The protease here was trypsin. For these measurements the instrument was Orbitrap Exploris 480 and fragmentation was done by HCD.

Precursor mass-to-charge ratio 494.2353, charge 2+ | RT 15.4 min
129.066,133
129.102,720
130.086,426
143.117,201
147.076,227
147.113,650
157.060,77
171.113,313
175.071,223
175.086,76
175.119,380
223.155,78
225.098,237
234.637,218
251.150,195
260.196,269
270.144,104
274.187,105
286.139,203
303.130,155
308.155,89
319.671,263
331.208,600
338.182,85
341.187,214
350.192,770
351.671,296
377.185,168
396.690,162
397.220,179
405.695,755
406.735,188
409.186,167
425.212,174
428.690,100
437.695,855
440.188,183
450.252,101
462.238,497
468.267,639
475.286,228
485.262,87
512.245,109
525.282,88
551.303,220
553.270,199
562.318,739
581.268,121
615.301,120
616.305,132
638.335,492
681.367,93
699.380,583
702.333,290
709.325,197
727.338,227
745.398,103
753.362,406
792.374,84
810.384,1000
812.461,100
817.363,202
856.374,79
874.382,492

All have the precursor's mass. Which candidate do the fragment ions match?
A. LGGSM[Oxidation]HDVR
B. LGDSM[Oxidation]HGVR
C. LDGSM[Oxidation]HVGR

The answer is B. In terms of matched b and y ions, the counts are 7 for A, 15 for B and 11 for C.

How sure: 0.99
Fragment ions:
143.117 a2
171.113 b2
175.119 y1
234.637 y4++
274.187 y2
286.139 b3
308.155 y5++
319.671 y6-CH4SO++
331.208 y3
351.671 y6++
377.185 y7-CH4SO++
405.695 y8-CH4SO++
409.186 y7++
428.690 y8-H2O++
437.695 y8++
462.238 parent-CH4SO++
468.267 y4
551.303 y5-CH4SO
615.301 y5
638.335 y6-CH4SO
702.333 y6
753.362 y7-CH4SO
810.384 y8-CH4SO
817.363 y7
856.374 y8-H2O
874.382 y8